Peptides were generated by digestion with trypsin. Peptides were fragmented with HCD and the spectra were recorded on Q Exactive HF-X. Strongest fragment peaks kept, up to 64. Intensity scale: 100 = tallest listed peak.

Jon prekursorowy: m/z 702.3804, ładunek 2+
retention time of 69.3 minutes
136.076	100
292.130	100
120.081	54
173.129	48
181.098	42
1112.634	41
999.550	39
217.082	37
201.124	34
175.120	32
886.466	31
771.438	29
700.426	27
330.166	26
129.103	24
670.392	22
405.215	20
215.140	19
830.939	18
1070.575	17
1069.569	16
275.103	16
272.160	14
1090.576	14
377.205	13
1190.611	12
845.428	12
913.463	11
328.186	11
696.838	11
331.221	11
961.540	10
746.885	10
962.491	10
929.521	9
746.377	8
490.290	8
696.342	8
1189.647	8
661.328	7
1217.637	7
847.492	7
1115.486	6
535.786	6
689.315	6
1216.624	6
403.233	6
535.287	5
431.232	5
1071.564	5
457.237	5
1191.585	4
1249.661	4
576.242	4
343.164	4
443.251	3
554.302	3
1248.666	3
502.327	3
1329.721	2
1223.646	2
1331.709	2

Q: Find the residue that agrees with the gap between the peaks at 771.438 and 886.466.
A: Spacing 115.028 -> aspartate (D), residue mass 115.027.

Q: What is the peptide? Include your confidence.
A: YQIIDTPGLLDR
Match probability: 99%

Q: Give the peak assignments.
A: immonium Y at 136.076, y1 at 175.120, DT internal at 217.082, b2-17 at 275.103, b2 at 292.130, IDT internal at 330.166, y3 at 403.233, b3 at 405.215, y6 at 670.392, y7 at 771.438, y8 at 886.466, y9 at 999.550, y10 at 1112.634
Likely also present: LTVENFPIITEK (2+, m/z 702.39): b2 at 215.140, y3 at 377.205, b4 at 443.251, y4 at 490.290, y6 at 700.426, y7 at 847.492, y8 at 961.540, y9 at 1090.576, y10 at 1189.647